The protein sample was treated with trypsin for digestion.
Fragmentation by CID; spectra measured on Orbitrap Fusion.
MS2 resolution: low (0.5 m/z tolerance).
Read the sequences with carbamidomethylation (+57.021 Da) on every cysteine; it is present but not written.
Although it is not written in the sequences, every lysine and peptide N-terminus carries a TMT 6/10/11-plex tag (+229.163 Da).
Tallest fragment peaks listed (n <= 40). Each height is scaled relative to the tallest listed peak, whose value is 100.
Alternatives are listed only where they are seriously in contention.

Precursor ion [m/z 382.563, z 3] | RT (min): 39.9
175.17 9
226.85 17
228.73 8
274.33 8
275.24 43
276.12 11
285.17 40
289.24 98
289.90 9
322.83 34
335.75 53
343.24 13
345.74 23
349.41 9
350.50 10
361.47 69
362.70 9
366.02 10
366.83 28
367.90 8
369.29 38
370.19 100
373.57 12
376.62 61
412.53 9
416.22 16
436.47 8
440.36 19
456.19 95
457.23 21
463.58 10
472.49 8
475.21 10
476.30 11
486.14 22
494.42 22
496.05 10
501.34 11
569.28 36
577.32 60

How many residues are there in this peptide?
8 residues long.

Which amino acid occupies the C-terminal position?
R, arginine.

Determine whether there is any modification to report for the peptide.
Negative.

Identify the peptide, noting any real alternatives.
LPHISHGR (0.99)

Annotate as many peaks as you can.
b3(2+) at 289.24, y4 at 456.19, precursor-H2O(3+) at 376.62, b3 at 577.32, y5(2+) at 285.17, y3 at 369.29, y5 at 569.28, b4(2+) at 345.74, y4 M+1 at 457.23, b2 at 440.36, b1 at 343.24, y1 at 175.17, y4(2+) at 228.73

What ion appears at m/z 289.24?
It is b3(2+) at m/z 289.24: the first 3 residues (LPH), charge 2+.